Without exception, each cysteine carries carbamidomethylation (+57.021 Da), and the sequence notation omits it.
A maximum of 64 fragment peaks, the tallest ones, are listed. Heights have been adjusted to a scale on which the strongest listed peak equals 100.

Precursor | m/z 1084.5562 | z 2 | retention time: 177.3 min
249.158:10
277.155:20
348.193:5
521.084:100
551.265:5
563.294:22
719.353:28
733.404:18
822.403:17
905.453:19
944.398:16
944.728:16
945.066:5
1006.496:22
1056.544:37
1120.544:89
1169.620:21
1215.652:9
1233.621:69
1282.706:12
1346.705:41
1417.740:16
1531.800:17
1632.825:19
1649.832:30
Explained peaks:
m/z 563.294: y5
m/z 733.404: y7 +GI
m/z 905.453: y9 +GD
m/z 1006.496: y10 +T
m/z 1120.544: y11 +N
m/z 1233.621: y12 +I
m/z 1346.705: y13 +L
m/z 1417.740: y14 +A
m/z 1531.800: y15 +N
m/z 1632.825: y16 +T
m/z 277.155: b2 +IY
m/z 348.193: b3 +A
m/z 822.403: b8
m/z 1056.544: y11-CH4SO
m/z 1282.706: y13-CH4SO
m/z 249.158: a2
Ranking:
* IYASTTNALINTGDGIGM(ox)ALR: secure
Theoretical neutral mass: 2167.0943 Da
Error: +1.6 ppm
Matched intensity: 65%
Cleavages seen: 12 of 20
Protein match: Succinate dehydrogenase flavoprotein subunit (sdhA, Q88FA7)
Residues: 211-231
Organism: Pseudomonas putida
Stretches of unproven order: I1-Y2, S4-T5, G13-D14, G15-I16, G17-R21

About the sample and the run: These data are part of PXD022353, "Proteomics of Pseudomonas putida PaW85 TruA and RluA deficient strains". Derived from Pseudomonas putida KT2440. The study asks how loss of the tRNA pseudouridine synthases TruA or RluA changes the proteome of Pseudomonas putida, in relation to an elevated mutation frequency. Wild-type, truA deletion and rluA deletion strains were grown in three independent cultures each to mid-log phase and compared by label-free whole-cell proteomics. Recorded for this sample: strain: PaW85 (KT2440 isogenic); material: whole cells; genotype: wild type; medium: M9 glucose + casamino acids; time: mid-log phase. Digestion: trypsin. Mass spectrometer: LTQ Orbitrap XL.